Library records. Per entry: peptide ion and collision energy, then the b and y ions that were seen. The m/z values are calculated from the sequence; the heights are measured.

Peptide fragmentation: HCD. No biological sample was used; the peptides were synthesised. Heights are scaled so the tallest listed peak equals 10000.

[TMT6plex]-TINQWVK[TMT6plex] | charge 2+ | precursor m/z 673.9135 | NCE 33
x=376.276, height=10000, id=y1
x=331.218, height=7598, id=b1
x=475.344, height=4299, id=y2
x=444.302, height=3301, id=b2
x=686.403, height=3000, id=b4
x=661.423, height=2800, id=y3
x=558.345, height=2200, id=b3
x=872.483, height=1600, id=b5
x=903.525, height=1600, id=y5
x=971.551, height=1200, id=b6
x=789.482, height=900, id=y4
x=1016.609, height=900, id=y6

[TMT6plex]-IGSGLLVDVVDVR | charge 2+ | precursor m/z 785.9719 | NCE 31
x=274.187, height=10000, id=y2
x=587.351, height=3301, id=y5
x=1297.756, height=2900, id=b11
x=984.593, height=2600, id=b8
x=343.254, height=1700, id=b1
x=175.119, height=1300, id=y1
x=770.497, height=1100, id=b6
x=1228.690, height=1100, id=y12
x=657.413, height=800, id=b5
x=869.566, height=800, id=b7
x=400.276, height=500, id=b2
x=487.308, height=500, id=b3
x=1083.661, height=500, id=b9
x=801.446, height=400, id=y7
x=914.531, height=400, id=y8
x=1084.636, height=400, id=y10
x=544.329, height=300, id=b4
x=702.378, height=300, id=y6
x=1182.729, height=300, id=b10
x=389.214, height=200, id=y3
x=1027.615, height=100, id=y9
x=1171.668, height=100, id=y11
x=1396.825, height=100, id=b12

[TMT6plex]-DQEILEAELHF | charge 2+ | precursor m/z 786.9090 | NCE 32
x=1157.589, height=10000, id=b8
x=303.145, height=9302, id=y2
x=1270.673, height=6299, id=b9
x=957.509, height=4199, id=b6
x=715.382, height=3799, id=b4
x=1028.546, height=3401, id=b7
x=828.466, height=3000, id=b5
x=704.370, height=2600, id=b10++
x=602.298, height=2000, id=b3
x=416.229, height=1500, id=y3
x=345.197, height=1300, id=b1
x=616.309, height=600, id=y5
x=473.256, height=400, id=b2
x=545.272, height=400, id=y4
x=858.436, height=300, id=y7
x=745.352, height=200, id=y6

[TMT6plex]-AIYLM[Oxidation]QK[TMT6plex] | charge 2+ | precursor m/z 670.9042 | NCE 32
x=414.291, height=10000, id=b2
x=301.207, height=9702, id=b1
x=577.355, height=6602, id=b3
x=690.439, height=6001, id=b4
x=376.276, height=5098, id=y1
x=504.334, height=3999, id=y2
x=927.517, height=3201, id=y5
x=651.370, height=2000, id=y3
x=1040.601, height=1700, id=y6
x=764.454, height=1600, id=y4
x=837.474, height=1000, id=b5
x=965.533, height=600, id=b6

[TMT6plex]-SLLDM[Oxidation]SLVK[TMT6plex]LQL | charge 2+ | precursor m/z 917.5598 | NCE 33
x=658.397, height=10000, id=b4
x=852.013, height=6802, id=b11++
x=731.441, height=5601, id=b9++
x=787.983, height=5498, id=b10++
x=730.502, height=4299, id=y4
x=543.370, height=4199, id=b3
x=430.286, height=4099, id=b2
x=317.202, height=2900, id=b1
x=829.571, height=2400, id=y5
x=1176.722, height=1700, id=y8
x=1029.687, height=1400, id=y7
x=942.655, height=1300, id=y6
x=1104.617, height=1200, id=b8
x=1005.549, height=800, id=b7
x=1291.749, height=800, id=y9
x=805.433, height=700, id=b5
x=892.465, height=600, id=b6
x=1404.833, height=500, id=y10
x=260.160, height=300, id=y2
x=1517.917, height=300, id=y11
x=373.245, height=200, id=y3
x=1461.875, height=200, id=b9

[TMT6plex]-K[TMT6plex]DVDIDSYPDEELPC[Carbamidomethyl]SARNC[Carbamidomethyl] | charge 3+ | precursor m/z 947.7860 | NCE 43
x=458.779, height=10000, id=b4++
x=572.834, height=7700, id=b6++
x=351.731, height=4700, id=b2++
x=864.345, height=3701, id=y7
x=916.550, height=2000, id=b4
x=616.350, height=1801, id=b7++
x=702.455, height=1500, id=b2
x=1144.661, height=1100, id=b6
x=977.429, height=1000, id=y8
x=401.265, height=800, id=b3++
x=587.428, height=800, id=b1
x=607.262, height=700, id=y5
x=767.292, height=700, id=y6
x=1235.514, height=700, id=y10
x=179.048, height=600, id=y1
x=515.321, height=600, id=b5++
x=293.091, height=500, id=y2
x=520.230, height=500, id=y4
x=1106.472, height=500, id=y9
x=1447.594, height=500, id=y12
x=1350.541, height=400, id=y11
x=294.218, height=300, id=b1++
x=449.193, height=300, id=y3
x=697.882, height=300, id=b8++
x=801.523, height=300, id=b3
x=803.922, height=300, id=b10++
x=1231.693, height=300, id=b7
x=432.676, height=200, id=y7++
x=1029.635, height=200, id=b5

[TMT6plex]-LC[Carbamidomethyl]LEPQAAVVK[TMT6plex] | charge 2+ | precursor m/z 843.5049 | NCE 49
x=503.285, height=10000, id=b2
x=343.254, height=6899, id=b1
x=376.276, height=3999, id=y1
x=745.412, height=3899, id=b4
x=616.369, height=2400, id=b3
x=475.344, height=1600, id=y2
x=574.413, height=900, id=y3
x=970.523, height=700, id=b6
x=645.450, height=500, id=y4
x=716.487, height=400, id=y5
x=941.598, height=300, id=y7
x=842.464, height=200, id=b5
x=1041.560, height=200, id=b7
x=1112.597, height=100, id=b8

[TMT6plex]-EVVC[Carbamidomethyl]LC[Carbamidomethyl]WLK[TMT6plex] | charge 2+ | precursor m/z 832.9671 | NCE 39
x=376.276, height=10000, id=y1
x=359.213, height=9502, id=b1
x=458.281, height=7598, id=b2
x=557.350, height=5498, id=b3
x=489.360, height=4500, id=y2
x=990.495, height=4399, id=b6
x=717.380, height=4199, id=b4
x=835.470, height=3799, id=y4
x=675.439, height=3701, id=y3
x=830.464, height=3101, id=b5
x=1108.584, height=2500, id=y6
x=1207.653, height=1899, id=y7
x=948.554, height=1600, id=y5
x=1306.721, height=1600, id=y8
x=1176.574, height=1100, id=b7
x=1289.658, height=1000, id=b8

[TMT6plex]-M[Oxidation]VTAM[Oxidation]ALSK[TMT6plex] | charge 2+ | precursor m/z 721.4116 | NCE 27
x=377.206, height=10000, id=b1
x=376.276, height=9102, id=y1
x=476.274, height=7300, id=b2
x=463.308, height=6602, id=y2
x=966.549, height=4500, id=y7
x=577.322, height=4199, id=b3
x=576.392, height=3999, id=y3
x=647.429, height=3899, id=y4
x=648.359, height=3301, id=b4
x=794.464, height=3101, id=y5
x=865.501, height=3101, id=y6
x=1065.618, height=2800, id=y8
x=979.515, height=2300, id=b7
x=795.394, height=1300, id=b5
x=866.431, height=1300, id=b6

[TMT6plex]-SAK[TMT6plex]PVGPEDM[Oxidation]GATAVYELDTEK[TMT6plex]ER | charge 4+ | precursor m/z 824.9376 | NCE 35
x=446.258, height=10000, id=y5++
x=670.385, height=10000, id=b9++
x=471.313, height=7441, id=b5++
x=373.252, height=5977, id=b3++
x=499.824, height=5488, id=b6++
x=1411.727, height=5122, id=y9
x=175.119, height=3779, id=y1
x=891.510, height=3779, id=y5
x=612.871, height=3660, id=b8++
x=745.497, height=3293, id=b3
x=791.420, height=3293, id=y11++
x=560.314, height=3049, id=y7++
x=905.973, height=3049, id=y14++
x=1119.621, height=2927, id=y7
x=1248.663, height=2927, id=y8
x=1006.537, height=2805, id=y6
x=706.367, height=2073, id=y9++
x=841.944, height=2073, id=y12++
x=331.213, height=1951, id=y3++
x=1510.795, height=1951, id=y10
x=893.974, height=1830, id=b14++
x=317.202, height=1708, id=b1
x=755.901, height=1708, id=y10++
x=941.618, height=1586, id=b5
x=1581.832, height=1464, id=y11
x=388.239, height=1342, id=b2
x=743.902, height=1342, id=b10++
x=772.413, height=1342, id=b11++
x=661.419, height=1219, id=y3
x=998.640, height=1219, id=b6
x=807.932, height=1097, id=b12++
x=858.456, height=975, id=b13++
x=877.462, height=975, id=y13++
x=1682.880, height=854, id=y12
x=421.779, height=732, id=b4++
x=503.772, height=610, id=y6++
x=979.491, height=610, id=y15++
x=1041.544, height=610, id=b23+++
x=304.162, height=488, id=y2
x=395.735, height=488, id=y4++
x=624.835, height=488, id=y8++
x=943.508, height=488, id=b15++
x=1150.052, height=488, id=y18++
x=1810.938, height=488, id=y14
x=504.270, height=366, id=y10+++
x=1178.562, height=366, id=y19++
x=1339.762, height=366, id=b9
x=548.350, height=244, id=b7++

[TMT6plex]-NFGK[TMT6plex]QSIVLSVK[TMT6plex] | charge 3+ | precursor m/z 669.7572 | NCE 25
x=666.906, height=10000, id=b8++
x=617.371, height=9800, id=b7++
x=560.829, height=5298, id=b6++
x=562.376, height=5298, id=y3
x=675.460, height=4500, id=y4
x=376.276, height=3501, id=y1
x=517.313, height=2200, id=b5++
x=475.344, height=1801, id=y2
x=344.213, height=1500, id=b1
x=453.284, height=1200, id=b4++
x=491.282, height=700, id=b2
x=548.303, height=200, id=b3

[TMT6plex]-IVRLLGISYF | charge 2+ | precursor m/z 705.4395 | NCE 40
x=541.368, height=10000, id=b8++
x=441.310, height=8359, id=b6++
x=329.150, height=6416, id=y2
x=343.254, height=6270, id=b1
x=166.086, height=6118, id=y1
x=881.613, height=4924, id=b6
x=497.852, height=4626, id=b7++
x=442.323, height=3730, id=b2
x=1067.625, height=2986, id=y9
x=1081.729, height=2686, id=b8
x=622.900, height=2388, id=b9++
x=412.800, height=2090, id=b5++
x=598.424, height=2090, id=b3
x=994.697, height=1791, id=b7
x=824.592, height=1343, id=b5
x=711.508, height=746, id=b4
x=968.556, height=746, id=y8